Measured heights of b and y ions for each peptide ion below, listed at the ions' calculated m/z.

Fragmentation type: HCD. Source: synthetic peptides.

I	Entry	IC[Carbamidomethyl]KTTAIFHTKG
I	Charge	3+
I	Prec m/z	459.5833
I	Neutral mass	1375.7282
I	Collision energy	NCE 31
"Peak m/z","int","Ion"
"204.134","411","y2"
"221.624","235","y4^2+"
"274.122","294","b2"
"295.158","206","y5^2+"
"305.182","617","y3"
"351.700","88","y6^2+"
"387.219","118","y7^2+"
"442.241","940","y4"
"488.267","118","y9^2+"
"552.314","235","y10^2+"
"589.309","999","y5"
"632.329","353","y11^2+"
"675.349","500","b6"
"702.393","294","y6"
"773.430","353","y7"
"788.433","88","b7"
"874.478","323","y8"
"975.526","470","y9"
//

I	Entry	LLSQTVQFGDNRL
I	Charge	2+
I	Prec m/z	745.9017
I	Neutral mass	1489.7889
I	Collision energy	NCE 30
"Peak m/z","int","Ion"
"227.175","480","b2"
"288.203","60","y2"
"314.207","120","b3"
"402.246","370","y3"
"517.273","100","y4"
"574.294","490","y5"
"721.363","689","y6"
"849.421","999","y7"
"948.490","639","y8"
"1049.537","729","y9"
"1177.596","180","y10"
"1264.628","629","y11"
//

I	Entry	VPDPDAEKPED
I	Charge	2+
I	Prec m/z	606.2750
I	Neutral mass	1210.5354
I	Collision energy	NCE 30
"Peak m/z","int","Ion"
"134.045","10","y1"
"197.128","140","b2"
"263.087","10","y2"
"312.155","300","b3"
"360.140","310","y3"
"450.701","729","y8^2+"
"475.235","20","b9^2+"
"488.235","100","y4"
"508.214","140","y9^2+"
"524.235","40","b5"
"539.756","80","b10^2+"
"556.741","999","y10^2+"
"595.272","20","b6"
"617.278","60","y5"
"688.315","110","y6"
"724.315","60","b7"
"803.342","70","y7"
"852.410","90","b8"
"900.395","649","y8"
"1015.421","210","y9"
"1112.474","80","y10"
//

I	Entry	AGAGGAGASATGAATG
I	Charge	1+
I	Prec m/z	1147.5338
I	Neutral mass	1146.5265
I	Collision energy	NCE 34
"Peak m/z","int","Ion"
"129.066","114","b2"
"177.087","126","y2"
"200.103","278","b3"
"248.124","76","y3"
"257.124","367","b4"
"314.146","999","b5"
"319.161","51","y4"
"385.183","860","b6"
"442.204","632","b7"
"477.230","202","y6"
"513.242","531","b8"
"548.267","63","y7"
"600.274","417","b9"
"635.299","354","y8"
"671.311","291","b10"
"772.358","253","b11"
"829.380","228","b12"
"900.417","202","b13"
"971.454","101","b14"
//

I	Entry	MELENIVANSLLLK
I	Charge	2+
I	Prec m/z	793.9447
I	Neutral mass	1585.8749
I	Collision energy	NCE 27
"Peak m/z","int","Ion"
"147.113","70","y1"
"260.197","80","y2"
"261.090","470","b2"
"373.281","70","y3"
"374.174","200","b3"
"486.365","30","y4"
"503.217","120","b4"
"573.397","50","y5"
"617.260","120","b5"
"663.903","20","y12^2+"
"687.440","140","y6"
"730.344","190","b6"
"758.477","490","y7"
"829.412","40","b7"
"857.545","999","y8"
"900.450","20","b8"
"970.630","200","y9"
"1084.672","360","y10"
"1213.715","230","y11"
"1326.799","150","y12"
"1455.842","10","y13"
//

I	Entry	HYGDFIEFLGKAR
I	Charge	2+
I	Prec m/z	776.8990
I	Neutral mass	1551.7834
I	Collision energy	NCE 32
"Peak m/z","int","Ion"
"175.119","120","y1"
"246.156","30","y2"
"301.130","759","b2"
"358.151","40","b3"
"374.251","30","y3"
"431.272","80","y4"
"473.178","150","b4"
"544.357","60","y5"
"598.327","20","y10^2+"
"620.246","80","b5"
"626.838","30","y11^2+"
"689.843","20","b12^2+"
"691.425","170","y6"
"708.370","90","y12^2+"
"733.330","60","b6"
"820.468","230","y7"
"862.373","40","b7"
"933.552","140","y8"
"1080.620","310","y9"
"1122.526","30","b9"
"1195.647","130","y10"
"1252.668","999","y11"
"1307.642","10","b11"
"1415.732","490","y12"
//

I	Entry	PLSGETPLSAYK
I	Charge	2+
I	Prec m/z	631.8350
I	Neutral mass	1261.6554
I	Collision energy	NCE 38
"Peak m/z","int","Ion"
"147.113","290","y1"
"211.144","739","b2"
"298.176","440","b3"
"310.176","350","y2"
"355.198","60","b4"
"381.213","310","y3"
"468.245","589","y4"
"484.240","90","b5"
"581.329","60","y5"
"585.288","190","b6"
"678.382","999","y6"
"779.430","230","y7"
"795.425","20","b8"
"908.472","50","y8"
"965.494","190","y9"
"1052.526","599","y10"
"1165.610","150","y11"
//

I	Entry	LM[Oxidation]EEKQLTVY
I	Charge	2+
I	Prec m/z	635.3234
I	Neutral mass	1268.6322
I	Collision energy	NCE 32
"Peak m/z","int","Ion"
"182.081","999","y1"
"261.127","559","b2"
"281.150","569","y2"
"382.197","60","y3"
"388.186","70","b6^2+"
"390.169","250","b3"
"444.728","80","b7^2+"
"495.252","250","b8^2+"
"519.212","250","b4"
"544.786","100","b9^2+"
"647.307","180","b5"
"751.435","60","y6"
"775.365","490","b6"
"880.477","40","y7"
"888.450","280","b7"
"989.497","450","b8"
"1009.520","150","y8"
"1088.566","80","b9"
"1156.555","30","y9"
//

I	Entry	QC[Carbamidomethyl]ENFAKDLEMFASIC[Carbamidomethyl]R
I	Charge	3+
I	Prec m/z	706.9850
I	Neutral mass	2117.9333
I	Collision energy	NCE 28
"Peak m/z","int","Ion"
"175.119","100","y1"
"289.096","80","b2"
"335.150","90","y2"
"377.189","50","y6^2+"
"418.139","20","b3"
"442.710","20","y7^2+"
"448.234","130","y3"
"497.208","60","b8^2+"
"535.266","679","y4"
"553.750","30","b9^2+"
"606.303","999","y5"
"618.272","80","b10^2+"
"683.792","70","b11^2+"
"685.334","120","y11^2+"
"720.852","80","y12^2+"
"750.288","70","b6"
"753.371","929","y6"
"794.387","50","y13^2+"
"836.361","20","b14^2+"
"851.408","90","y14^2+"
"884.412","629","y7"
"915.929","160","y15^2+"
"995.945","80","y16^2+"
"1013.454","300","y8"
"1126.538","80","y9"
"1235.536","50","b10"
"1241.565","110","y10"
//

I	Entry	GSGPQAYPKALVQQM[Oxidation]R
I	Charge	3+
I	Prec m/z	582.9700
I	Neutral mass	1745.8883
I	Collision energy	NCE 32
"Peak m/z","int","Ion"
"145.061","100","b2"
"175.119","60","y1"
"289.639","30","y4^2+"
"299.135","20","b4"
"322.154","50","y2"
"339.174","50","y5^2+"
"395.716","20","y6^2+"
"427.194","20","b5"
"450.213","170","y3"
"479.243","20","b10^2+"
"495.282","160","y8^2+"
"498.231","30","b6"
"535.785","30","b11^2+"
"543.808","999","y9^2+"
"578.271","519","y4"
"625.340","440","y10^2+"
"660.858","549","y11^2+"
"677.340","380","y5"
"724.888","280","y12^2+"
"773.414","200","y13^2+"
"790.424","220","y6"
"801.925","210","y14^2+"
"845.441","10","y15^2+"
"861.461","280","y7"
"957.479","20","b10"
"989.556","60","y8"
"1070.563","20","b11"
"1086.609","180","y9"
"1249.672","20","y10"
//